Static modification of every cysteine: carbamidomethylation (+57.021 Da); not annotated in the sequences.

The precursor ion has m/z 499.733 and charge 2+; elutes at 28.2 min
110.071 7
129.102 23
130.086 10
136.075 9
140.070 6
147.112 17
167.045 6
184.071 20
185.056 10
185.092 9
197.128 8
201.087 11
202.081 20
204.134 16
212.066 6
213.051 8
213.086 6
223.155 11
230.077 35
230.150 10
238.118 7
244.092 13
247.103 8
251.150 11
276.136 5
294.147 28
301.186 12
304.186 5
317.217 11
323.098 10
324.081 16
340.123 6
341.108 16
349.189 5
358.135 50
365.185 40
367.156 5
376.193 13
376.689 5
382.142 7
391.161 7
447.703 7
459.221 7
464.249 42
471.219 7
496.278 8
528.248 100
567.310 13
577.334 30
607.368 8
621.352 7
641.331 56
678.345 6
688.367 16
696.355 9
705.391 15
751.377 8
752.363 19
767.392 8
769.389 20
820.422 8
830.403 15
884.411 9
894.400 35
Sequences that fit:
1) NDQIYAM(+15.99)K: confident
Bonds covered: 7 of 7
Protein match: Protein kinase C zeta type (PRKCZ, Q05513)
Species: Homo sapiens
Precursor neutral mass: 997.451 Da
Explained peaks:
- 528.248: y4
- 641.331: y5
- 358.135: b3
- 464.249: y4-CH4SO
- 365.185: y3
- 230.077: b2
- 577.334: y5-CH4SO
- 294.147: y2
- 129.102: y1-H2O
- 202.081: a2
- 769.389: y6
- 752.363: y6-NH3
- 147.112: y1
- 341.108: b3-NH3
- 705.391: y6-CH4SO
- 244.092: int DQ
- 301.186: y3-CH4SO
- 230.150: y2-CH4SO
- 130.086: y1-NH3
- 136.075: immonium Y
- 884.411: y7
- 213.051: b2-NH3
- 820.422: y7-CH4SO
- 471.219: b4
- 382.142: int YAM(+15.99)
- 340.123: b3-H2O
- 212.066: b2-H2O
- 276.136: y2-H2O
- 376.689: y6-NH3++

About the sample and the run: The analysed material came from Homo sapiens. The peptides result from digestion with trypsin. Fragmentation = HCD.